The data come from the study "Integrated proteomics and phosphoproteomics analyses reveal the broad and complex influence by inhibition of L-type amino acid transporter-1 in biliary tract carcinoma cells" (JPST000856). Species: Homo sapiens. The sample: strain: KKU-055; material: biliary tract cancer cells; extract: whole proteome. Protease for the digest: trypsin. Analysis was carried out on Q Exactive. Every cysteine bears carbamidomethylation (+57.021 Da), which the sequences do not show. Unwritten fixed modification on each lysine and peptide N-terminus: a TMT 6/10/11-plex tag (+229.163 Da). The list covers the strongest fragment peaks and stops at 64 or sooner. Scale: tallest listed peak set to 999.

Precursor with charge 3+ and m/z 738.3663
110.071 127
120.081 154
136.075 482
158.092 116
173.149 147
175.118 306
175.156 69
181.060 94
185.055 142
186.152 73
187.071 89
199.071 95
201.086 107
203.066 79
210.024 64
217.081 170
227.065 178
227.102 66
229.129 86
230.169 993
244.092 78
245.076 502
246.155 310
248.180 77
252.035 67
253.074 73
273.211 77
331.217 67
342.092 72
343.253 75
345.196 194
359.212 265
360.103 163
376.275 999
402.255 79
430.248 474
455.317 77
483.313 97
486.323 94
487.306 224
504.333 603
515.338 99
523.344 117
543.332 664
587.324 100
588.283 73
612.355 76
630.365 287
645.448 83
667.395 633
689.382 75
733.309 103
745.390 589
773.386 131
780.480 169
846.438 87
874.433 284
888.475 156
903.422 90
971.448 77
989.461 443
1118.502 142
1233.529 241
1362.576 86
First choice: EAISDEDEDEALYQK, firm, 99%
Calculated mass: 2212.0789 Da
Mass error: -0.8 ppm
Matched intensity: 73%
Cleavages seen: 14 of 14
From protein: Transport and Golgi organization protein 6 homolog (TANGO6, Q9C0B7)
Position in protein: 553-567
Order taken from the database: none
Ions assigned:
| m/z | ion |
|---|---|
| 136.08 | imm(Y) |
| 185.06 | internal SD-H2O |
| 201.09 | internal EA |
| 203.07 | internal SD |
| 217.08 | internal DE-CO |
| 227.07 | internal DE-H2O |
| 230.17 | cleaved tag |
| 245.08 | internal DE |
| 331.22 | a1 |
| 342.09 | internal DED-H2O |
| 359.21 | b1 |
| 360.10 | internal DED |
| 376.28 | y1 |
| 402.26 | a2 |
| 430.25 | b2 |
| 486.32 | y2-H2O |
| 487.31 | y2-NH3 |
| 504.33 | y2 |
| 515.34 | a3 |
| 543.33 | b3 |
| 612.36 | b4-H2O |
| 630.37 | b4 |
| 667.40 | y3 |
| 745.39 | b5 |
| 780.48 | y4 |
| 846.44 | a6 |
| 874.43 | b6 |
| 971.45 | b7-H2O |
| 989.46 | b7 |
| 1118.50 | b8 |
| 1233.53 | b9 |
| 1362.58 | b10 |